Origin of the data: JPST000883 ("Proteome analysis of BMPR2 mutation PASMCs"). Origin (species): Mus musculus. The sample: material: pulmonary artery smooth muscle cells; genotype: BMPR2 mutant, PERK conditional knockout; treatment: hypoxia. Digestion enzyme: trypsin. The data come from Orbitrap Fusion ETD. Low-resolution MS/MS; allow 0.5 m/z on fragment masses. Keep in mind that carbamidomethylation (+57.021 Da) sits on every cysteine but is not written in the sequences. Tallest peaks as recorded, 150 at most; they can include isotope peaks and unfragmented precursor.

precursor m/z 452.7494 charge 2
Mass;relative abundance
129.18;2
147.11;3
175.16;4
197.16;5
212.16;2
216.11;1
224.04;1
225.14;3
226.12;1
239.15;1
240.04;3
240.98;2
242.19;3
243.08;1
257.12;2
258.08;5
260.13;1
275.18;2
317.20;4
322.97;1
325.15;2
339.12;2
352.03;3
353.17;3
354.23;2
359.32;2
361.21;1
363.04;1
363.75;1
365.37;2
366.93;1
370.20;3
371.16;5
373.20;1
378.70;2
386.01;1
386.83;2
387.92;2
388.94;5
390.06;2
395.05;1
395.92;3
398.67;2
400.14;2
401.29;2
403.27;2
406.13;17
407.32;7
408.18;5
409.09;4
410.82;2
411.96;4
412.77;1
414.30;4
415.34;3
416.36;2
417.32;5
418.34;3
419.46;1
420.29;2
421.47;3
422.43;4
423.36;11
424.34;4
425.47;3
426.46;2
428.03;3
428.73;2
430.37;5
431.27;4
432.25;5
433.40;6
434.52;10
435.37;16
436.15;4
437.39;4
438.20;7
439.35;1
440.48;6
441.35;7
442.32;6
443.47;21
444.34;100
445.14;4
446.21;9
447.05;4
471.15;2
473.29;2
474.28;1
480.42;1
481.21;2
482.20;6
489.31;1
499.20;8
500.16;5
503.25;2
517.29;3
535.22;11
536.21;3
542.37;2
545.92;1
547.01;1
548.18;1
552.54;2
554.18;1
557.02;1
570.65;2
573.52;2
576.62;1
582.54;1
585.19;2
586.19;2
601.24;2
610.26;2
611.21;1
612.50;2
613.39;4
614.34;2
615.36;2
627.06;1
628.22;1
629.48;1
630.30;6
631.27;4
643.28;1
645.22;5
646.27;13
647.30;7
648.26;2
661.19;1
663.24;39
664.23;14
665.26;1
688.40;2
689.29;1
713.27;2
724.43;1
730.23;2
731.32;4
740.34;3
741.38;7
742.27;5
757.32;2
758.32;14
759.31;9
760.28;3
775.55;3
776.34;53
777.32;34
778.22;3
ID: KIQEMQK 99%
Share of listed intensity explained: 37%
Backbone bonds with an ion: 6 of 6
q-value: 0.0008
Order taken from the database: none
Peak labels:
147.11  y1
225.14  b2-NH3
242.19  b2
258.08  y2-NH3
275.18  y2
353.17  b3-NH3
370.20  b3
406.13  y3
443.47  prec-H2O^2+
481.21  b4-H2O
482.20  b4-NH3
499.20  b4
535.22  y4
536.21  y4 13C
630.30  b5
645.22  y5-H2O
646.27  y5-NH3
647.30  y5-NH3 13C
663.24  y5
664.23  y5 13C
740.34  b6-H2O
758.32  b6
776.34  y6
777.32  y6 13C